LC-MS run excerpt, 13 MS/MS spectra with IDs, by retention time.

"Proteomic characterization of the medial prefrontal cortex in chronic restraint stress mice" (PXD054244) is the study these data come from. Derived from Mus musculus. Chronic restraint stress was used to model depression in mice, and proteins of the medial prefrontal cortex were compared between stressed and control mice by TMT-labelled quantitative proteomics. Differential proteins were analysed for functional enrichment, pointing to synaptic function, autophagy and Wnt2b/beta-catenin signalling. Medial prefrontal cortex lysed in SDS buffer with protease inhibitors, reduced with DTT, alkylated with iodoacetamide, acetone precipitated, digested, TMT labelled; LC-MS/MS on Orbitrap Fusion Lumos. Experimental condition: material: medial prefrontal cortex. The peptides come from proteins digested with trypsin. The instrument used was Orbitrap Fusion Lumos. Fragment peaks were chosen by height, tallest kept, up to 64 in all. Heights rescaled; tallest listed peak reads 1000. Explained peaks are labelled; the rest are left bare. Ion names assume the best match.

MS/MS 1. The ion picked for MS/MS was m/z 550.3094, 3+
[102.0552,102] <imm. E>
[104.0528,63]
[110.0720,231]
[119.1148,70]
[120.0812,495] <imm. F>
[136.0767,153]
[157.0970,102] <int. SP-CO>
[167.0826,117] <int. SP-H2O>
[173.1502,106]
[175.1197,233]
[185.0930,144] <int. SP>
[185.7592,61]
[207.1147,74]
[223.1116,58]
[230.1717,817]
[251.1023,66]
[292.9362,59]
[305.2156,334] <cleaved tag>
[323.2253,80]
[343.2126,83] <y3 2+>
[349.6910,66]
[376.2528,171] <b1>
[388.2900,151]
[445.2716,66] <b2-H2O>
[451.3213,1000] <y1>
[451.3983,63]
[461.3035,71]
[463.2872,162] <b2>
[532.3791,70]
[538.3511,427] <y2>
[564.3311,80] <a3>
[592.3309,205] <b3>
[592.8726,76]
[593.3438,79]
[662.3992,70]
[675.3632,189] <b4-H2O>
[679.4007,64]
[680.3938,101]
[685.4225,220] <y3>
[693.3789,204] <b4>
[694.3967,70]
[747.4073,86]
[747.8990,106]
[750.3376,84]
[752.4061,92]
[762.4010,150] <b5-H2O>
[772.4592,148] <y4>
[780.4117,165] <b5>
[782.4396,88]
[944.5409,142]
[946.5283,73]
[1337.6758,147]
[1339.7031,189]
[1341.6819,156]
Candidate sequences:
  (+304.21)-ASETSPSFSK(+304.21) | very high
Mods: a TMTpro tag on the N-terminus and a TMTpro tag on K10
Backbone bonds with an ion: 9 of 9
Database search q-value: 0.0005
Residues the ladder does not order: none

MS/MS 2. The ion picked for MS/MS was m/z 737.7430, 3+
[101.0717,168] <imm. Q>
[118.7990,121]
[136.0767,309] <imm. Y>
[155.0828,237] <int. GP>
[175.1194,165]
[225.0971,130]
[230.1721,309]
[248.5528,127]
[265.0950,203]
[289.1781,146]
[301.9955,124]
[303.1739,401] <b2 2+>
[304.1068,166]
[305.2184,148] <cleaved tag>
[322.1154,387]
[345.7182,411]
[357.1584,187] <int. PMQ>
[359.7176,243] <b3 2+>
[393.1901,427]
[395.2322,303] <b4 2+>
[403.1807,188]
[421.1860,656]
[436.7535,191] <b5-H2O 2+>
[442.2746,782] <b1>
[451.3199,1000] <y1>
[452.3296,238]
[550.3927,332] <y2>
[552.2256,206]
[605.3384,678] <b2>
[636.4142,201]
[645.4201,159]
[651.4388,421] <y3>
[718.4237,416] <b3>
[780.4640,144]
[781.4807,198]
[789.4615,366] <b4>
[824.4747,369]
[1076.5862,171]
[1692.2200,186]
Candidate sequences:
  (+304.21)-HYIATQGPMQETVK(+304.21) | very high
Mods: a TMTpro tag on the N-terminus and a TMTpro tag on K14
Backbone bonds with an ion: 7 of 13
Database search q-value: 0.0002
Residues the ladder does not order: T5-E11

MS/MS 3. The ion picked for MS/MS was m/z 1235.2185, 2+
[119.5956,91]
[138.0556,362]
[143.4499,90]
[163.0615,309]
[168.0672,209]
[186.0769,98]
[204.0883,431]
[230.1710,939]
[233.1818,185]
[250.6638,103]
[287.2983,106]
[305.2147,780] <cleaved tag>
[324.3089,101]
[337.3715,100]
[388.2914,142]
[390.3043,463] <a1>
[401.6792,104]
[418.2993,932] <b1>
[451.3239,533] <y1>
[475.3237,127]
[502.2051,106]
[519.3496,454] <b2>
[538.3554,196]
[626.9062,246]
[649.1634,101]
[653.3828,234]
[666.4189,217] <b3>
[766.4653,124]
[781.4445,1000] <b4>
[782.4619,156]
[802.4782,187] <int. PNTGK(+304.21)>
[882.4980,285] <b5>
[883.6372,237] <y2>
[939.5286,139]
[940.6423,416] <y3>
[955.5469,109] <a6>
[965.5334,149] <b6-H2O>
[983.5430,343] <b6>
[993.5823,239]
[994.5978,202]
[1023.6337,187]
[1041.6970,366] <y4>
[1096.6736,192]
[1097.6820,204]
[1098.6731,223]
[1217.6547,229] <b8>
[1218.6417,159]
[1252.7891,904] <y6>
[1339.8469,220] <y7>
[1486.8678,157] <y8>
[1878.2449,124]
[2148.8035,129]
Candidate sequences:
  (+304.21)-LTFDTTFSPNTGK(+304.21)K(+304.21) | very high
Mods: a TMTpro tag on the N-terminus, a TMTpro tag on K13 and a TMTpro tag on K14
Backbone bonds with an ion: 12 of 13
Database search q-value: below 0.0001
Residues the ladder does not order: P9-N10

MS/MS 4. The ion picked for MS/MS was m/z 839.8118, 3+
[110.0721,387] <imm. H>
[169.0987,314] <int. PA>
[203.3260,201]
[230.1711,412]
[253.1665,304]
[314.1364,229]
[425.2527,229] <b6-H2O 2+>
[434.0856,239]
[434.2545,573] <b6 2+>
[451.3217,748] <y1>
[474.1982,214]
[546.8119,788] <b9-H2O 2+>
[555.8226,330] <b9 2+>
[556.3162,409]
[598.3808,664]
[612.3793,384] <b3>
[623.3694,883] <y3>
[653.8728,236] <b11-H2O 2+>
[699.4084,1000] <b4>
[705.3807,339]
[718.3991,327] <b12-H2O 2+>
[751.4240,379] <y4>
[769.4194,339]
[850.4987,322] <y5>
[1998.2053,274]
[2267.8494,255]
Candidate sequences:
  (+304.21)-LGHSPAVGSITETLVQGDK(+304.21) | high
Mods: a TMTpro tag on the N-terminus and a TMTpro tag on K19
Backbone bonds with an ion: 8 of 18
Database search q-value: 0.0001
Residues the ladder does not order: L1-H3, P5-A6, V7-S9, I10-L14, G17-D18

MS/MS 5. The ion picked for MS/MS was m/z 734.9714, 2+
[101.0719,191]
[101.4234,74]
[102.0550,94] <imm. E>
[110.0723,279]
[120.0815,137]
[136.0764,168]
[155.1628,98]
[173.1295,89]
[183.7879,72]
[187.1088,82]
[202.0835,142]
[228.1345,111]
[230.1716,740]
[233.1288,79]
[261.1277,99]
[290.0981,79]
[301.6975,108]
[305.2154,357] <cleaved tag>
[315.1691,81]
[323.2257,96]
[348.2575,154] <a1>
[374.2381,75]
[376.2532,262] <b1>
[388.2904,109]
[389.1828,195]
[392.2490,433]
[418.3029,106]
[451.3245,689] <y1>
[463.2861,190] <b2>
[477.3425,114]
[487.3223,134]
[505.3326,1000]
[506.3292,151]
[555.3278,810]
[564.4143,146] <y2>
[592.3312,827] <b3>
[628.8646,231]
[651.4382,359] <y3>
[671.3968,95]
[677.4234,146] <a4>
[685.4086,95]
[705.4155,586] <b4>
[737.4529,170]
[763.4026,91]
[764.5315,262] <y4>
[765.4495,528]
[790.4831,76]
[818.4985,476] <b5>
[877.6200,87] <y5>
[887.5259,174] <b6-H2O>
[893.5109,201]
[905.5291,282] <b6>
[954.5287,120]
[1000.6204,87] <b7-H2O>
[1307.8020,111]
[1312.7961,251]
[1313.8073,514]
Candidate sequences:
  (+304.21)-ASEILSLK(+304.21) | very high
Mods: a TMTpro tag on the N-terminus and a TMTpro tag on K8
Backbone bonds with an ion: 7 of 7
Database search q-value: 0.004
Residues the ladder does not order: none

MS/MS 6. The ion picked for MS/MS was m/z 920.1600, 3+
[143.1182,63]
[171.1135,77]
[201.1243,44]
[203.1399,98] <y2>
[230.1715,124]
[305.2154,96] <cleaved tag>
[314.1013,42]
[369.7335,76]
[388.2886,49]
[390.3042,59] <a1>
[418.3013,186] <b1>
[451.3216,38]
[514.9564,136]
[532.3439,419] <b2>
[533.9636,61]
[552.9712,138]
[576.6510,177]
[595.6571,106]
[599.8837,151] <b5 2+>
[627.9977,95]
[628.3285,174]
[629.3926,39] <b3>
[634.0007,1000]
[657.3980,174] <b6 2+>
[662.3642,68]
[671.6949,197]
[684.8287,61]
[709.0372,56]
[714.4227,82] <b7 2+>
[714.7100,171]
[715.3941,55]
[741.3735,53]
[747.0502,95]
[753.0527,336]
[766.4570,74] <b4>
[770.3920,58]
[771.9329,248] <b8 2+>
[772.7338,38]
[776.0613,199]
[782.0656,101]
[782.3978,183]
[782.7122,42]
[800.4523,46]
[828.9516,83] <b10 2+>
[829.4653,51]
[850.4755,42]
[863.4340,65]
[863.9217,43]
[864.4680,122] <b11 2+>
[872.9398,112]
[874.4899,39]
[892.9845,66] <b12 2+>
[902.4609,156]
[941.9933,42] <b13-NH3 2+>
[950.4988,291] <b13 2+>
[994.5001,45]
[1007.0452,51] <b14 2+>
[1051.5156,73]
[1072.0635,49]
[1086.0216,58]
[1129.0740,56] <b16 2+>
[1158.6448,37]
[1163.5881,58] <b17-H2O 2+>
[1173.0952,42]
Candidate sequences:
  (+304.21)-LNPHK(+304.21)DNDGGAGDLEDSLVAL | very high
Mods: a TMTpro tag on the N-terminus and a TMTpro tag on K5
Backbone bonds with an ion: 15 of 20
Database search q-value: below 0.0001
Residues the ladder does not order: E15-D16, S17-V19, A20-L21

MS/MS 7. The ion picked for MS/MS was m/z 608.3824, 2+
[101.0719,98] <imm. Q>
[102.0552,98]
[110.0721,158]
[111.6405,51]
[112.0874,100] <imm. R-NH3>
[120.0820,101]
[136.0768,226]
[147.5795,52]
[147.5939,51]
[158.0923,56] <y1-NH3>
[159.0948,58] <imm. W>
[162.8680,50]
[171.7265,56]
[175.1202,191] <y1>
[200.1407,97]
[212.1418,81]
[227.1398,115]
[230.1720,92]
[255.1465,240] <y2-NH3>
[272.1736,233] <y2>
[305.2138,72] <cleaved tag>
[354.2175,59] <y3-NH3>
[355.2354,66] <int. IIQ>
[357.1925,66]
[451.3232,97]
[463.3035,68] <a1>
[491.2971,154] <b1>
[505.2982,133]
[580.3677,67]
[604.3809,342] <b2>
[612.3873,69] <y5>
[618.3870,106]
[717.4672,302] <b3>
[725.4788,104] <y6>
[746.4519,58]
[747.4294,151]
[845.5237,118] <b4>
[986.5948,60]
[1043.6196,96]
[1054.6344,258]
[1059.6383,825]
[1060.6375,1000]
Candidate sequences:
  (+304.21)-WIIQVPR | very high
Mods: a TMTpro tag on the N-terminus
Backbone bonds with an ion: 6 of 6
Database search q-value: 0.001
Residues the ladder does not order: none

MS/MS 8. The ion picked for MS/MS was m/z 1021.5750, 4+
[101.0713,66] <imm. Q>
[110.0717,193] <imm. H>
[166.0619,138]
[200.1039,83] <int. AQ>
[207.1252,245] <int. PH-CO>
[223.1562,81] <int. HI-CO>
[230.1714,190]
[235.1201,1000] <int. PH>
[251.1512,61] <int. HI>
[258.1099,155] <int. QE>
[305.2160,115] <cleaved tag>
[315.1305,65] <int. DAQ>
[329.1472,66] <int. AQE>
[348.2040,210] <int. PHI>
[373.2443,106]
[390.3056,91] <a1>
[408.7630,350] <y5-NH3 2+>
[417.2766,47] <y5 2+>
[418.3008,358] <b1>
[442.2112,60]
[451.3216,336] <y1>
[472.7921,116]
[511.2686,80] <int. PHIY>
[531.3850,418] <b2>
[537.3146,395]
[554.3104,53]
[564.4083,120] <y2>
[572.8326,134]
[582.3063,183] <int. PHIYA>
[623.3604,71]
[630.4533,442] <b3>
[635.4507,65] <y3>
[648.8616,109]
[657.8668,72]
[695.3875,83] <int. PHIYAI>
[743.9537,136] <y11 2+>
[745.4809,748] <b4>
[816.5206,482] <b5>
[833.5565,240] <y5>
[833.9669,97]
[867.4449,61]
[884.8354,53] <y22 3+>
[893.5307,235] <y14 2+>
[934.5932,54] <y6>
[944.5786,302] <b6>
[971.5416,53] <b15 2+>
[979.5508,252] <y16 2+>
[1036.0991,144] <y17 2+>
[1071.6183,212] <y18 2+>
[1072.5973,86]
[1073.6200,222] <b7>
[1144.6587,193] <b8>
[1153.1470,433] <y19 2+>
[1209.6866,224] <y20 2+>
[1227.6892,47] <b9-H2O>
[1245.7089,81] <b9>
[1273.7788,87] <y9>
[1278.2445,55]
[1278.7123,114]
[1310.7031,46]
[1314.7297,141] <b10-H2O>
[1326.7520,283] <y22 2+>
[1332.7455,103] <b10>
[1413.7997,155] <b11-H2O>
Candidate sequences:
  (+304.21)-IIVDAQEATSVPHIYAIGDVAEGRPELTPTAIK(+304.21) | very high
Mods: a TMTpro tag on the N-terminus and a TMTpro tag on K33
Backbone bonds with an ion: 24 of 32
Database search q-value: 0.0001
Residues the ladder does not order: P12-H13, G18-D19, V20-E22, G23-R24, P25-L27, P29-T30

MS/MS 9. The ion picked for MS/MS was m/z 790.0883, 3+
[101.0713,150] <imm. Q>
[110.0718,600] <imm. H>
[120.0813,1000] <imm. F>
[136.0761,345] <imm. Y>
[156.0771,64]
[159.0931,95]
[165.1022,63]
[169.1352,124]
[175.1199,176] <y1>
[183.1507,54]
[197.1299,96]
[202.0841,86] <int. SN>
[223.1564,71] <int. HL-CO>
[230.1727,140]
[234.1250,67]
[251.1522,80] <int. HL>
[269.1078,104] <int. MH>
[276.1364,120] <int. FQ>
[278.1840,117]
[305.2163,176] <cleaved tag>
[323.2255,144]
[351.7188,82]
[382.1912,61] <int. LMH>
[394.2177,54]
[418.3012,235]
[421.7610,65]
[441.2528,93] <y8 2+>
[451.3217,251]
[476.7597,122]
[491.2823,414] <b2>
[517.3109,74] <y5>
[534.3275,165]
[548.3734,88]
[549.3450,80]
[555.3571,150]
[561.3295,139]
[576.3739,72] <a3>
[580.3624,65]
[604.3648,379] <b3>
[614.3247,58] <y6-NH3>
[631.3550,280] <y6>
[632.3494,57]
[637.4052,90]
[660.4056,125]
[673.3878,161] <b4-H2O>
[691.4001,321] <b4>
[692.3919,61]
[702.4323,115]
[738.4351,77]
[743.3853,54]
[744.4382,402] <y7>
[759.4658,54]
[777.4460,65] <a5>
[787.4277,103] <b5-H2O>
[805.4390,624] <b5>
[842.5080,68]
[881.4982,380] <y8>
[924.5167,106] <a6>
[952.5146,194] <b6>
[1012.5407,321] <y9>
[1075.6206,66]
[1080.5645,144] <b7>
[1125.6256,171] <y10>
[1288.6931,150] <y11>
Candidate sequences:
  (+304.21)-GEISNFQYLMHLNTLAGR | very high
Mods: a TMTpro tag on the N-terminus
Backbone bonds with an ion: 13 of 17
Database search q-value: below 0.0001
Residues the ladder does not order: G1-E2, T14-G17

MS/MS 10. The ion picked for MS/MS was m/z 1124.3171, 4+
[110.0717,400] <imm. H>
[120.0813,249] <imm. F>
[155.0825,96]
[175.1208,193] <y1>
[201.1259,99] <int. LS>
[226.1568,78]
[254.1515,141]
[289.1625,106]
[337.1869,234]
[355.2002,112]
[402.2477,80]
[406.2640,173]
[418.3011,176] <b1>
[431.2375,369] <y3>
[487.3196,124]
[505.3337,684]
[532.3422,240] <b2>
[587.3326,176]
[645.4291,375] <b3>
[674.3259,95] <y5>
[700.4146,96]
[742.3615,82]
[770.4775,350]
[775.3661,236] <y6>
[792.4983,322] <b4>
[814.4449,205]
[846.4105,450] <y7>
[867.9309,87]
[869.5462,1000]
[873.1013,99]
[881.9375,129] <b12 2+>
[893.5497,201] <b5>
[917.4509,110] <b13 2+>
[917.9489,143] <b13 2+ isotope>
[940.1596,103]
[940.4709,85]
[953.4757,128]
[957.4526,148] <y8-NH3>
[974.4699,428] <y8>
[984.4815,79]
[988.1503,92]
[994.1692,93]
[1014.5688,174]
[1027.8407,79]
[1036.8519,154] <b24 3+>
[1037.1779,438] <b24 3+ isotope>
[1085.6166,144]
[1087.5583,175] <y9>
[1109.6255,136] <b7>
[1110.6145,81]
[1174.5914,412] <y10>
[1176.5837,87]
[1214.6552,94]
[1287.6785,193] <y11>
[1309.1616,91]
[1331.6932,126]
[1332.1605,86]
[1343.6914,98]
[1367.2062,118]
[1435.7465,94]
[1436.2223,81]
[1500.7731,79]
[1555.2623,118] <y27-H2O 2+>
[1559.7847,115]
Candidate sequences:
  (+304.21)-LNLFTTDEEEEHAALSRPEELSYEVISIQATQDQQR | very high
Mods: a TMTpro tag on the N-terminus
Backbone bonds with an ion: 18 of 35
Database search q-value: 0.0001
Residues the ladder does not order: T6-D7, E8-H12, A14-E24, Q32-D33
Likely co-fragmented peptide: (+304.21)-TVPPAVPGVTFLSGGQSEEEASLNLNAINR, charge 3, m/z 1124.60; its peaks: y2 289.1625, y3 402.2477, b2 505.3337, y5 587.3326, y6 700.4146, b5 770.4775, b6 869.5462, y9 1014.5688, y10 1085.6166, y11 1214.6552, y12 1343.6914, y14 1559.7847

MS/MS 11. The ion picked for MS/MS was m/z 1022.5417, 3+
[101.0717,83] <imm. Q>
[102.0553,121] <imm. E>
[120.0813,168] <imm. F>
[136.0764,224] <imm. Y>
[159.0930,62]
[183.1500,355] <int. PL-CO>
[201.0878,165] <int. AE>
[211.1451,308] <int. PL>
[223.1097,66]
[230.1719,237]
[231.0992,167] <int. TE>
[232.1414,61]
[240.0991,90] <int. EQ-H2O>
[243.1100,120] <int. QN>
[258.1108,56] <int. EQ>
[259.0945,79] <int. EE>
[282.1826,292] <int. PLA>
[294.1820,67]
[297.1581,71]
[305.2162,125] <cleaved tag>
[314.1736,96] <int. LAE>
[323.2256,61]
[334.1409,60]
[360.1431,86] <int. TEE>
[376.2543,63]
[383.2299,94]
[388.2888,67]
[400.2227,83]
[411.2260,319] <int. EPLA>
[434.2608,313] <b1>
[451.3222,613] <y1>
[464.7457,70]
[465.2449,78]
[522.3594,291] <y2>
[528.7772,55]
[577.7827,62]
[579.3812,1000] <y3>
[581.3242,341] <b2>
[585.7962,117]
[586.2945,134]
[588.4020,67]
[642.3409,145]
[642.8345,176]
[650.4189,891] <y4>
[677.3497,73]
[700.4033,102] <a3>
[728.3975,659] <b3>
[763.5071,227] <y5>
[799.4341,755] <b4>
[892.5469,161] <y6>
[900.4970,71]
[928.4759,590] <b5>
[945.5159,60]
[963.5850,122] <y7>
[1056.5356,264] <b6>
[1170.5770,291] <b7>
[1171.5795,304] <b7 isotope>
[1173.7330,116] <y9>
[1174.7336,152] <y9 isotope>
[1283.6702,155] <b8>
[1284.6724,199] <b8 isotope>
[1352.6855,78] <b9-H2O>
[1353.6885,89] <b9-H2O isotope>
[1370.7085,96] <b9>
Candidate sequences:
  (+304.21)-EFFAEQNLSYTEEPLAEIAGAK(+304.21) | very high
Mods: a TMTpro tag on the N-terminus and a TMTpro tag on K22
Backbone bonds with an ion: 17 of 21
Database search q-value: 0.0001
Residues the ladder does not order: Y10-E13, P14-L15

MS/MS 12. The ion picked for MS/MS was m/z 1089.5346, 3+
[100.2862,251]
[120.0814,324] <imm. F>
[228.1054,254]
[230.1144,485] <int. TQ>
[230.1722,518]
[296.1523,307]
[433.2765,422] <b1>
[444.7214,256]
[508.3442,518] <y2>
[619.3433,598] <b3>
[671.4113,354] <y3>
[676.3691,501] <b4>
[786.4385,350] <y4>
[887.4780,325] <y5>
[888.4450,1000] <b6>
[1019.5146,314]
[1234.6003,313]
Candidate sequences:
  (+304.21)-QADGPDMQSLFTQYFQSMTDYGK(+304.21) | high
Mods: a TMTpro tag on the N-terminus and a TMTpro tag on K23
Backbone bonds with an ion: 8 of 22
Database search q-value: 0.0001
Residues the ladder does not order: A2-D3, P5-D6, M7-M18, G22-K23

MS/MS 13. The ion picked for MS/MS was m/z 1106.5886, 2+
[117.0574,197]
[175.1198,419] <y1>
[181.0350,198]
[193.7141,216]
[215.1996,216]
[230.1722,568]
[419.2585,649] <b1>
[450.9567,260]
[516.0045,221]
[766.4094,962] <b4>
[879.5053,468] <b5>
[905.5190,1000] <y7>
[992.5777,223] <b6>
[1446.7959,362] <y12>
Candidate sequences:
  (+304.21)-NFAEIIEADEVLLFER | high
Mods: a TMTpro tag on the N-terminus
Backbone bonds with an ion: 6 of 15
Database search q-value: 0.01
Residues the ladder does not order: F2-E4, E7-D9, E10-E15